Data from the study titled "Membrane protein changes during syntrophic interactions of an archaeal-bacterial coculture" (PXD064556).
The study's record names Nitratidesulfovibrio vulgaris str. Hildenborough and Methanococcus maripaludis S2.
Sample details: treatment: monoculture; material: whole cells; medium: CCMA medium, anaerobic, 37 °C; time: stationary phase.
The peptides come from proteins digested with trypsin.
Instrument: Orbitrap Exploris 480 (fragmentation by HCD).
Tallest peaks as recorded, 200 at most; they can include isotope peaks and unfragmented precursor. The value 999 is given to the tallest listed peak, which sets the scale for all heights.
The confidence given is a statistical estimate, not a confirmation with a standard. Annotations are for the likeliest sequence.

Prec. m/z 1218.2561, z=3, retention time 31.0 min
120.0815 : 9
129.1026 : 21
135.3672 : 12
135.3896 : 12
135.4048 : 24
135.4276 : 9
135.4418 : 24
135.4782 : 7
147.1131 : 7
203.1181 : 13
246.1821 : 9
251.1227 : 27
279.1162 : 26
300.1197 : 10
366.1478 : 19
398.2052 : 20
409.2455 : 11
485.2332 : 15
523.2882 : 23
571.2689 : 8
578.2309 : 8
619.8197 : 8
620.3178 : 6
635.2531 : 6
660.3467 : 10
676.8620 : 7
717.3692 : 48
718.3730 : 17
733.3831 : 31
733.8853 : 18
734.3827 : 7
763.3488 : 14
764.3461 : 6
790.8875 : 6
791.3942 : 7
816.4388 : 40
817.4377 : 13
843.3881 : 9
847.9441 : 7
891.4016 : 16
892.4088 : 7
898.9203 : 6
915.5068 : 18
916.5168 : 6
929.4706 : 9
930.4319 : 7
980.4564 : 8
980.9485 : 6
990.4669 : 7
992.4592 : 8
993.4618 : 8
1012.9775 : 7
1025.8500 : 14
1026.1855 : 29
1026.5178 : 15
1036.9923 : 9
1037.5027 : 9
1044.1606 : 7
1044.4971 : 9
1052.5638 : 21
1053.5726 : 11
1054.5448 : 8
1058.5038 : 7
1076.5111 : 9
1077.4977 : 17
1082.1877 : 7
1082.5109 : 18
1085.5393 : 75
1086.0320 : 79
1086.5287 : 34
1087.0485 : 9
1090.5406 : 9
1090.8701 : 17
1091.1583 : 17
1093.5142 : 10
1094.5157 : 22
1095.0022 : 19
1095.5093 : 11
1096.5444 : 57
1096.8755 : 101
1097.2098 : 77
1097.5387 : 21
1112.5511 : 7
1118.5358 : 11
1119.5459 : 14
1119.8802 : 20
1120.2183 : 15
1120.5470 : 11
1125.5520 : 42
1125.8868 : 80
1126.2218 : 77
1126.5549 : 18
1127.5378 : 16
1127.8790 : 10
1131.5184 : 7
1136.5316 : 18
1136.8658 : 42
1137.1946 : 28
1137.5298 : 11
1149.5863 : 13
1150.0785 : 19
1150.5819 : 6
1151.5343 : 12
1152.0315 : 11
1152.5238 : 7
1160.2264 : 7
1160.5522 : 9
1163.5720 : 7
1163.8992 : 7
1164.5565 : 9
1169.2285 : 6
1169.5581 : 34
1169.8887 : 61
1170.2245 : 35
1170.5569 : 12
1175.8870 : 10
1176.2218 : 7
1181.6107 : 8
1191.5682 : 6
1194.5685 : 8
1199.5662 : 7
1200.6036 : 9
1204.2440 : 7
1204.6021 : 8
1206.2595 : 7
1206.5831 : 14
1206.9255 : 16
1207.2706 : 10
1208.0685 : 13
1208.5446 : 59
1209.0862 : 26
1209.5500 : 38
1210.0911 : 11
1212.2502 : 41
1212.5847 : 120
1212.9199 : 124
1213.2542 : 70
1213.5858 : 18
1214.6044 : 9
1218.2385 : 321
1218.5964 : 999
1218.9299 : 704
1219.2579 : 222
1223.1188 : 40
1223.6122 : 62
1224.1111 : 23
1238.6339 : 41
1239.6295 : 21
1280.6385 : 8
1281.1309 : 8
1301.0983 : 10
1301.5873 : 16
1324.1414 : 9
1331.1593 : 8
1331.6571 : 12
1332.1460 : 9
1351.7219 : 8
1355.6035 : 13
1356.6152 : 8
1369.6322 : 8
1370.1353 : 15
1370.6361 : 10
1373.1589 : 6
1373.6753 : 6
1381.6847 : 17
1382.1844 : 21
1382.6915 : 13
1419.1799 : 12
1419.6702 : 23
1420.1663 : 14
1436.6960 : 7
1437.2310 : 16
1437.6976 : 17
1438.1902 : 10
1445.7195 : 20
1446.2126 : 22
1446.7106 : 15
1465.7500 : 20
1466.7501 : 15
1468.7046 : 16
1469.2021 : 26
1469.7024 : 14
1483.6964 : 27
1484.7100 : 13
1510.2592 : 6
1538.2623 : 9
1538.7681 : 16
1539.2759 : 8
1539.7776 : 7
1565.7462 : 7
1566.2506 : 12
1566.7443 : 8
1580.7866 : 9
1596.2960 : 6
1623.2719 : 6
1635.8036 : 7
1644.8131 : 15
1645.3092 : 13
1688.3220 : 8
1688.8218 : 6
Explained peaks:
147.11	y1 +K
246.18	y2 +V
409.25	y3 +Y
523.29	y4 +N
660.35	y5 +H
717.37	y6 +G
816.44	y7 +V
915.51	y8 +V
1052.56	y9 +H
1181.61	y10 +E
1238.63	y11 +G
619.82	y11^2
1351.72	y12 +I
1465.75	y13 +N
733.38	y13^2
1580.79	y14 +D
1085.54	y19^2
1149.59	y20^2 +K
1223.12	y21^2 +F
1280.64	y22^2 +D
1331.16	y23^2 +T
1381.68	y24^2 +T
1445.72	y25^2 +Q
1538.26	y27^2 +GK
1096.54	y29^3 +PD
1125.55	y30^3 +S
1169.23	y31^3 +M
279.12	b2 +FM
366.15	b3 +S
578.23	b5 +PD
635.25	b6 +G
763.35	b7 +K
891.40	b8 +Q
992.46	b9 +T
1093.51	b10 +T
1208.54	b11 +D
1355.60	b12 +F
1483.70	b13 +K
790.89	b14^2 +P
898.92	b16^2 +SE
980.46	b17^2 +Y
1036.99	b18^2 +L
1094.52	b19^2 +D
1151.53	b20^2 +N
1208.07	b21^2 +I
1301.10	b23^2 +GE
1369.63	b24^2 +H
1419.18	b25^2 +V
1468.70	b26^2 +V
1565.75	b28^2 +GH
129.10	y1-H2O
1214.60	y21-NH3^2
1373.16	y24-NH3^2
1436.70	y25-H2O^2
1635.80	y29-NH3^2
1199.57	b21-NH3^2
251.12	a2
1212.25	parent-H2O^3
1212.58	parent-NH3^3
300.12	int(SPD)
398.21	int(PDGK)
120.08	immonium F
620.32	y11^2 M+1
718.37	y6 M+1
733.89	y13^2 M+1
734.38	y13^2 M+2
764.35	b7 M+1
791.39	b14^2 M+1
817.44	y7 M+1
892.41	b8 M+1
916.52	y8 M+1
993.46	b9 M+1
1037.50	b18^2 M+1
1053.57	y9 M+1
1086.03	y19^2 M+1
1086.53	y19^2 M+2
1096.88	y29^3 M+1
1097.21	y29^3 M+2
1097.54	y29^3 M+3
1125.89	y30^3 M+1
1126.22	y30^3 M+2
1126.55	y30^3 M+3
1150.08	y20^2 M+1
1150.58	y20^2 M+2
1152.03	b20^2 M+1
1152.52	b20^2 M+2
1209.55	b11 M+1
1212.92	parent-NH3^3 M+1
1213.25	parent-NH3^3 M+2
1213.59	parent-NH3^3 M+3
1223.61	y21^2 M+1
1224.11	y21^2 M+2
1239.63	y11 M+1
1281.13	y22^2 M+1
1331.66	y23^2 M+1
1356.62	b12 M+1
1370.14	b24^2 M+1
1370.64	b24^2 M+2
1382.18	y24^2 M+1
1382.69	y24^2 M+2
1419.67	b25^2 M+1
1420.17	b25^2 M+2
1446.21	y25^2 M+1
1446.71	y25^2 M+2
1466.75	y13 M+1
1469.20	b26^2 M+1
1469.70	b26^2 M+2
1484.71	b13 M+1
1538.77	y27^2 M+1
1539.28	y27^2 M+2
1539.78	y27^2 M+3
1566.25	b28^2 M+1
1566.74	b28^2 M+2
Ranked matches:
- FMSPDGKQTTDFKPSEYLDNIGEHVVGHNYVK [99%]
Formula: C163H242N42O52S | Backbone bonds with an ion: 29 of 31 | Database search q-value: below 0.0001 | Species: Methanococcus maripaludis | Observed mass: 3651.746 Da